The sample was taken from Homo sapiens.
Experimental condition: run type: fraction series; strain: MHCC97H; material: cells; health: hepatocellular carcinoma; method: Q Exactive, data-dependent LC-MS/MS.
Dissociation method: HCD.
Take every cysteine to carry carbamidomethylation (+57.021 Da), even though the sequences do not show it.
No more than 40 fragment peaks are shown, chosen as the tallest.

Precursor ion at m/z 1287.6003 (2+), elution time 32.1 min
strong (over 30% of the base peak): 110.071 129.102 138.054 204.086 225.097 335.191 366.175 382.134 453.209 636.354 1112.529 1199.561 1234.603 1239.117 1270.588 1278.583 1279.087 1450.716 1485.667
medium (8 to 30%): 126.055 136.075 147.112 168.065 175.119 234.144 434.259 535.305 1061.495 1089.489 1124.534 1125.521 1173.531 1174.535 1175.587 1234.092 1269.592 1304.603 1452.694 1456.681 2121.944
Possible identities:
1) VEHSPFSSFASQASGSSSSATTVTSK - 0.99
Formula: C108H168N30O43 | Mass error: -0.8 ppm | Protein match: Lysine-specific demethylase 3B (KDM3B, Q7LBC6) | Precursor neutral mass: 2573.186 Da
Fragment matches: 110.071 -> imm(H), 129.102 -> y1-18, 147.112 -> y1, 225.097 -> internal HS, 234.144 -> y2, 335.191 -> y3, 366.175 -> b3, 434.259 -> y4, 453.209 -> b4, 535.305 -> y5, 636.354 -> y6, 1061.495 -> y22^2, 1089.489 -> b10, 1112.529 -> y12, 1173.531 -> y24^2, 1199.561 -> y13, 1270.588 -> y14, 1278.583 -> precursor-18^2, 1279.087 -> precursor-17^2, 1304.603 -> b12, 1485.667 -> y16, 2121.944 -> y22